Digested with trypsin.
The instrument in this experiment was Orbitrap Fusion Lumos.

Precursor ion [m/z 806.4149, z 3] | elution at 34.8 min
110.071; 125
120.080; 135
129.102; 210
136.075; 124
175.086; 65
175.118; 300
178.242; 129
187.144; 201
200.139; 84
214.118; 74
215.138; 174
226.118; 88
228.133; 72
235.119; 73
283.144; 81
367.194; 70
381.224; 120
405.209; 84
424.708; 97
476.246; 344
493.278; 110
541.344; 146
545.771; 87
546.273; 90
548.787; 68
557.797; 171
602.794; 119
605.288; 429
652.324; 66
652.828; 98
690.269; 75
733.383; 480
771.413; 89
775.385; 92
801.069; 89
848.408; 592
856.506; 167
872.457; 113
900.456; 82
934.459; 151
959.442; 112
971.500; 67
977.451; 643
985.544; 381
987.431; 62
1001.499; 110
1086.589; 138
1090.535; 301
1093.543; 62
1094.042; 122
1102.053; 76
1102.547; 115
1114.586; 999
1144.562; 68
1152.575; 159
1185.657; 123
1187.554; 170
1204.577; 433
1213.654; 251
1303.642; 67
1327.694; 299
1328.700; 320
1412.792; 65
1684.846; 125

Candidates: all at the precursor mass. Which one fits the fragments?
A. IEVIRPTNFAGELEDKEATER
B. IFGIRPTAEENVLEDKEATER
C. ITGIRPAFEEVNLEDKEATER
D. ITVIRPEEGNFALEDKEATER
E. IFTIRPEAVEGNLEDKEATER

The answer is C, ITGIRPAFEEVNLEDKEATER.

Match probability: 99%
Ion assignments: y1+ (175.118), y3+ (405.209), y4+ (476.246), y5+ (605.288), y6+ (733.383), y6++ (367.194), y7+ (848.408), y7++ (424.708), y8+ (977.451), y9+ (1090.535), y9++ (545.771), y10+ (1204.577), y10++ (602.794), y11+ (1303.642), y11++ (652.324), y19++ (1102.053), y20++ (1152.575), b2+ (215.138), b5+ (541.344), b8+ (856.506), b9+ (985.544), b9++ (493.278), b10+ (1114.586), b10++ (557.797), b11+ (1213.654), b12+ (1327.694), b15+ (1684.846), b17++ (971.500), y8-H2O+ (959.442), y10-NH3+ (1187.554), y19-NH3++ (1093.543), b10-H2O++ (548.787), a2+ (187.144), a10+ (1086.589), a11+ (1185.657), internal NL-CO (200.139), internal VN (214.118), internal NL (228.133), Imm-F (120.080), y9++ M+1 (546.273), y11++ M+1 (652.828), y19-NH3++ M+1 (1094.042), y19++ M+1 (1102.547), b12+ M+1 (1328.700)